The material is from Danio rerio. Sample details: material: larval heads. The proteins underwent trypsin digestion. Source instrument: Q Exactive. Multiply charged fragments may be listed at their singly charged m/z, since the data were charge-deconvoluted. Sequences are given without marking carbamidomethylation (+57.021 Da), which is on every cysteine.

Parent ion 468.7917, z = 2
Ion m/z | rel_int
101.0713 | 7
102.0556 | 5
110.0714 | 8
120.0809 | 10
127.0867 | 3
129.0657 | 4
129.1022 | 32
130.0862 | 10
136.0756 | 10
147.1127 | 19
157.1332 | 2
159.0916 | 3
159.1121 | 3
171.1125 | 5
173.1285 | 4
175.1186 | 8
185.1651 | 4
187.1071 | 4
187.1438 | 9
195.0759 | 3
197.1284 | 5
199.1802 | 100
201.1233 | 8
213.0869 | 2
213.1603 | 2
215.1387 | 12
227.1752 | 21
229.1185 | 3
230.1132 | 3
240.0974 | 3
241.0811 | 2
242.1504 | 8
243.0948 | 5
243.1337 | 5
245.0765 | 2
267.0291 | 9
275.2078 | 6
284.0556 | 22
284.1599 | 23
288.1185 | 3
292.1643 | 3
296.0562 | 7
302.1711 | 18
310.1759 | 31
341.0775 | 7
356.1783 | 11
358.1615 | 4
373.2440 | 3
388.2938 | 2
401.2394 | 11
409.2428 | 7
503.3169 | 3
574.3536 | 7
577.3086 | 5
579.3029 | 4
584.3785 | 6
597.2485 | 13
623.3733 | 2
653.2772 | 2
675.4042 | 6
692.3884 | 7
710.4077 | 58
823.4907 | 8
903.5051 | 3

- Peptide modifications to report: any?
  No, none.

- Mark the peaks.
  - y1 +K, 147.1127
- y2 +Y, 310.1759
- y3 +V, 409.2428
- y5 +TL, 623.3733
- y6 +S, 710.4077
- y7 +I, 823.4907
- b2 +LI, 227.1752
- y1-H2O, 129.1022
- y1-NH3, 130.0862
- y2-H2O, 292.1643
- a2, 199.1802
- internal IS-CO, 173.1285
- internal LV-CO, 185.1651
- internal TL-CO, 187.1438
- internal TL-H2O, 197.1284
- internal IS, 201.1233
- internal LV, 213.1603
- internal TL, 215.1387
- internal IST-H2O, 284.1599
- internal IST, 302.1711
- internal STLV, 401.2394
- immonium Y, 136.0756

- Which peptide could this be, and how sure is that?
  * LISTLVYK - 98%

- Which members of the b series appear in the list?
  b2.

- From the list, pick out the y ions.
  y1, y2, y3, y5, y6 and y7.

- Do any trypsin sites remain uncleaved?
  No missed cleavages.

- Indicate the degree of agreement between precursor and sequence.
  The calculated m/z equals 468.7919; accordingly, the error equals -0.3 ppm.